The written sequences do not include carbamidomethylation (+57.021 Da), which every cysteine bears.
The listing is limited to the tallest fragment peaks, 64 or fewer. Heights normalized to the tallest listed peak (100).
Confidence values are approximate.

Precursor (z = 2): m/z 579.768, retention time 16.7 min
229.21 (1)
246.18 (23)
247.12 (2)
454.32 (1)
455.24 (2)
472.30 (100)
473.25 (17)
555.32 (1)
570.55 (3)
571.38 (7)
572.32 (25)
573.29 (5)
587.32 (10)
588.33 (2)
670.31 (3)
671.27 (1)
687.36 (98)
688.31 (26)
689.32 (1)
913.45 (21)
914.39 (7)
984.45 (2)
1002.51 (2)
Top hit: RWNDDPEAR
ID confidence: firm
Elemental formula: C48H71N17O17 | Monoisotopic mass: 1157.5214 Da | Explained intensity: 96% | Backbone bonds with an ion: 3 of 8 | Precursor neutral mass: 1157.521 Da
Fragment assignments:
mz,ion
229.21,y_2-NH3
246.18,y_2
454.32,y_4-H2O
455.24,y_4-NH3
472.30,y_4
473.25,y_4 isotope
555.32,b_4-NH3
572.32,b_4
573.29,b_4 isotope
587.32,y_5
588.33,y_5 isotope
670.31,b_5-NH3
671.27,b_5-NH3 isotope
687.36,b_5
688.31,b_5 isotope
913.45,b_7
914.39,b_7 isotope

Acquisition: Recorded for this sample: run type: standard; material: synthetic tryptic peptide pool. The measurements used Orbitrap Fusion ETD as the mass spectrometer and CID for fragmentation. The fragment scans are low resolution (about ±0.5 m/z). Material: synthetic peptides.